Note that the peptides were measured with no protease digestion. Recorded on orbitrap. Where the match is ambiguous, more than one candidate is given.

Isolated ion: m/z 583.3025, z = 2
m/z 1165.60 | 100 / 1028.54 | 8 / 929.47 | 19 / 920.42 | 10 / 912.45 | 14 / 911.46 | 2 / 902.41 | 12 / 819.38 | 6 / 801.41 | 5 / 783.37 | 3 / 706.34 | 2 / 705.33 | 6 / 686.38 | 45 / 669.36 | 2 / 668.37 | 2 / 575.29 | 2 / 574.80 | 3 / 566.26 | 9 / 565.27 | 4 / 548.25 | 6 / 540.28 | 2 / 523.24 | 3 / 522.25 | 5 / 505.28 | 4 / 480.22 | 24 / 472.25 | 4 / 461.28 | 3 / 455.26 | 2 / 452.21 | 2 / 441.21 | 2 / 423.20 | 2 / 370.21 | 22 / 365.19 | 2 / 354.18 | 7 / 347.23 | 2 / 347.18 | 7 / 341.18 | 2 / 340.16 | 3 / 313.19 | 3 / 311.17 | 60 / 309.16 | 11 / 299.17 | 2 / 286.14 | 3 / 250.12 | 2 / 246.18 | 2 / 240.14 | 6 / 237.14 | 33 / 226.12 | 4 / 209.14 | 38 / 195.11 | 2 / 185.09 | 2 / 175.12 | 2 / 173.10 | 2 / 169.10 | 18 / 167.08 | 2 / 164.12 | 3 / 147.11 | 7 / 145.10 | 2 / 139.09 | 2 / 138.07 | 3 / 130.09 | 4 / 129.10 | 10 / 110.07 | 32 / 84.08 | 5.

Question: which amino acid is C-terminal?
Lysine, K.

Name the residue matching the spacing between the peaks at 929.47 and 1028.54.
The residue matching the gap of 99.07 is valine (V), residue mass 99.07.

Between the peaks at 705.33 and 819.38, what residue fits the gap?
The gap equals 114.05 and corresponds to asparagine (N), which has a residue mass of 114.04.

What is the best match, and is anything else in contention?
HVQDPQNTVK
Certainty: almost certain, 99%

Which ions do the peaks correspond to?
m/z 84.08: imm. K-NH3
m/z 110.07: imm. H
m/z 129.10: y1-H2O
m/z 130.09: y1-NH3
m/z 147.11: y1
m/z 209.14: a2
m/z 226.12: internal PQ
m/z 237.14: b2
m/z 246.18: y2
m/z 340.16: internal PQN
m/z 347.18: b3-H2O
m/z 347.23: y3
m/z 365.19: b3
m/z 441.21: internal PQNT
m/z 461.28: y4
m/z 480.22: b4
m/z 540.28: internal PQNTV
m/z 574.80: precursor-NH3^2
m/z 668.37: y6-H2O
m/z 669.36: y6-NH3
m/z 686.38: y6
m/z 705.33: b6
m/z 801.41: y7
m/z 819.38: b7
m/z 902.41: b8-H2O
m/z 911.46: y8-H2O
m/z 912.45: y8-NH3
m/z 920.42: b8
m/z 929.47: y8
m/z 1028.54: y9
m/z 1165.60: precursor

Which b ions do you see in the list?
b2, b3, b4, b6, b7 and b8.

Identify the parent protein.
Integrator complex subunit 4 (INTS4, Q96HW7), residues 853 to 862.